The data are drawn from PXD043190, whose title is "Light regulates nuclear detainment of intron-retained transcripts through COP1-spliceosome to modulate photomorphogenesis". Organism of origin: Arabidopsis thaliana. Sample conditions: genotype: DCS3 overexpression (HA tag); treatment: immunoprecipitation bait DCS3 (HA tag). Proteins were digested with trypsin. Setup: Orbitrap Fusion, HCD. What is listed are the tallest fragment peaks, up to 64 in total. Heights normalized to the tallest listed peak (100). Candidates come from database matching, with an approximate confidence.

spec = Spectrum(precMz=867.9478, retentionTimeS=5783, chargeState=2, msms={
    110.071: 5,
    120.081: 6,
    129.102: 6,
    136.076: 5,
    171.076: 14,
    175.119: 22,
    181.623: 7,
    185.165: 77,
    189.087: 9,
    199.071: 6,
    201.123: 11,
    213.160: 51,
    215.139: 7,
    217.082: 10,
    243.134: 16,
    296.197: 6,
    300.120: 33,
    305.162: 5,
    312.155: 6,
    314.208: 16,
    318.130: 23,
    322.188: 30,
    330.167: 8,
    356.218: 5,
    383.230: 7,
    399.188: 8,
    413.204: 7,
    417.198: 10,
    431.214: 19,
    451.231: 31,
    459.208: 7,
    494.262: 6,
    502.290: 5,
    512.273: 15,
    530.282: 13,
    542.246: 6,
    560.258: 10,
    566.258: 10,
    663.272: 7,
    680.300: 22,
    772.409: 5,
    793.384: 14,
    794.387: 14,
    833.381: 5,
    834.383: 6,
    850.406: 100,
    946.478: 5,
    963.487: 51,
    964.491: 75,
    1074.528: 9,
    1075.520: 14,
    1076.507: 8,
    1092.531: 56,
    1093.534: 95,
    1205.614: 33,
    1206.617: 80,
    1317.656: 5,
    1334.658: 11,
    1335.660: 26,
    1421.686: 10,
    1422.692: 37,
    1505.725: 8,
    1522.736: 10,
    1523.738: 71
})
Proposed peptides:
- IVTSEIELGLNDEFR (99%)
Modifications: none
Chemical formula: C76H123N19O27
Monoisotopic mass: 1733.8836 Da
Error: -1.5 ppm
Share of listed intensity explained: 63%
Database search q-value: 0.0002
Ion assignments: [(120.081, "immonium F"), (171.076, "TS-H2O internal"), (175.119, "y1"), (185.165, "a2"), (189.087, "TS internal"), (199.071, "SE-H2O internal"), (201.123, "VT internal"), (213.160, "b2"), (215.139, "EI-CO internal"), (217.082, "SE internal"), (243.134, "EI internal"), (296.197, "b3-H2O"), (300.120, "TSE-H2O internal"), (305.162, "y2-NH3"), (312.155, "SEI-H2O internal"), (314.208, "b3"), (318.130, "TSE internal"), (322.188, "y2"), (330.167, "SEI internal"), (356.218, "IEL internal"), (383.230, "b4-H2O"), (417.198, "VTSE internal"), (431.214, "TSEI internal"), (451.231, "y3"), (459.208, "SEIE internal"), (502.290, "a5"), (512.273, "b5-H2O"), (530.282, "b5"), (566.258, "y4"), (663.272, "y5-NH3"), (680.300, "y5"), (772.409, "b7"), (793.384, "y6"), (794.387, "y6 M+1"), (833.381, "y7-NH3"), (850.406, "y7"), (963.487, "y8"), (1074.528, "y9-H2O"), (1092.531, "y9"), (1205.614, "y10"), (1334.658, "y11"), (1421.686, "y12"), (1505.725, "y13-NH3"), (1522.736, "y13")]